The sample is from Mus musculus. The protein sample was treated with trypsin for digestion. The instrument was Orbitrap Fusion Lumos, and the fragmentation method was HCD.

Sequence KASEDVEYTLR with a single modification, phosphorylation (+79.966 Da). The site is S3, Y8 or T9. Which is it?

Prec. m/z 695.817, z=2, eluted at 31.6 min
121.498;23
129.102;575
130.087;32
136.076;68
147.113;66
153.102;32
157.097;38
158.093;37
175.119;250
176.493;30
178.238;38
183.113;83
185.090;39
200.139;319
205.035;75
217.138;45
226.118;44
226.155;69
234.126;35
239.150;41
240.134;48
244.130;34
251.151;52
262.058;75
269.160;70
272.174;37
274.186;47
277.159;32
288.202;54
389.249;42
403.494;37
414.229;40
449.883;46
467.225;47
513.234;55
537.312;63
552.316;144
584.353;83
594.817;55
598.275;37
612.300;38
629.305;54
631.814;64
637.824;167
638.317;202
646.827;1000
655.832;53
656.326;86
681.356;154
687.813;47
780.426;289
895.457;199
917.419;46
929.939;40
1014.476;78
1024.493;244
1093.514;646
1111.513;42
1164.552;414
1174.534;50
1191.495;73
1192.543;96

S3 bears the modification, and the peptide is KAS[Phospho]EDVEYTLR. On the basis of y6 at 780.426, y7 at 895.457 and y8 at 1024.493, the site that fits is S3, not Y8. The observation of y6 at 780.426, y7 at 895.457 and y8 at 1024.493 is consistent with S3 and inconsistent with T9.

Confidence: very high
Peak assignments:
y1 175.119
y2 288.202
y3 389.249
y4 552.316
y5 681.356
y6 780.426
y7 895.457
y8 1024.493
y9 1191.495
b2 200.139
y1-NH3 158.093
y9-H3PO4 1093.514
y10-H3PO4 1164.552
b2-NH3 183.113
b3-H3PO4 269.160
b5-H3PO4 513.234
b6-H3PO4 612.300
p-H3PO4^2 646.827
imm Y 136.076